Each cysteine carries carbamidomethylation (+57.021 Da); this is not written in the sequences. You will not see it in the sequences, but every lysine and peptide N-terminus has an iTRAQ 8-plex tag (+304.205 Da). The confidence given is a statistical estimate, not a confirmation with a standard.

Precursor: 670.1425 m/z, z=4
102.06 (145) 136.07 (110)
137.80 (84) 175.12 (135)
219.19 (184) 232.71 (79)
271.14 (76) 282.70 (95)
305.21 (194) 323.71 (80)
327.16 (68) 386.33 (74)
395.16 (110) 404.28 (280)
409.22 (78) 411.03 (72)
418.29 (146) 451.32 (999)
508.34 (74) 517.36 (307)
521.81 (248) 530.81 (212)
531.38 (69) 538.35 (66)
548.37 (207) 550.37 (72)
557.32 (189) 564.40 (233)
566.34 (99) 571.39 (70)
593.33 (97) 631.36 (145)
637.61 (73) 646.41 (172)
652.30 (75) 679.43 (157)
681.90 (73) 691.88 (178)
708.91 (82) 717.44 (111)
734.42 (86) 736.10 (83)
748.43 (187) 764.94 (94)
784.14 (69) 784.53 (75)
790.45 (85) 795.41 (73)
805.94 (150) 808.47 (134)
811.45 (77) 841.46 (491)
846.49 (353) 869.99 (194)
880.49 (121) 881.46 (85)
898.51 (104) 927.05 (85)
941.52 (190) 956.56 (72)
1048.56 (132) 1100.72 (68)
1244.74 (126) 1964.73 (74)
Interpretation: IIADEITAIATPVSGIEDLK, probability 98%
PTMs: only the fixed ones
Monoisotopic mass: 2676.5411 Da
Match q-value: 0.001
From protein: Nuclear-encoded-like protein of chloroplast gro (CPN60_2, B7FRS0)
Precursor neutral mass: 2676.541 Da
Stretches of unproven order: A3-D4, I6-I9, P12-I16
Peak labels: 451.32 y1, 564.40 y2, 282.70 y2^2, 679.43 y3, 808.47 y4, 631.36 y9^2, 681.90 y10^2, 418.29 b1, 531.38 b2, 717.44 b4, 846.49 b5, 1244.74 b9, 790.45 y4-H2O, 708.91 y11-NH3^2, 764.94 y12-H2O^2, 102.06 imm E, 305.21 intact tag

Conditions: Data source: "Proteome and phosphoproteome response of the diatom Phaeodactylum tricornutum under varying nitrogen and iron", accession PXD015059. Sampled organism(s): Phaeodactylum tricornutum. Enzymatic digestion was performed using trypsin. The experiment used LTQ Orbitrap Velos as its mass spectrometer.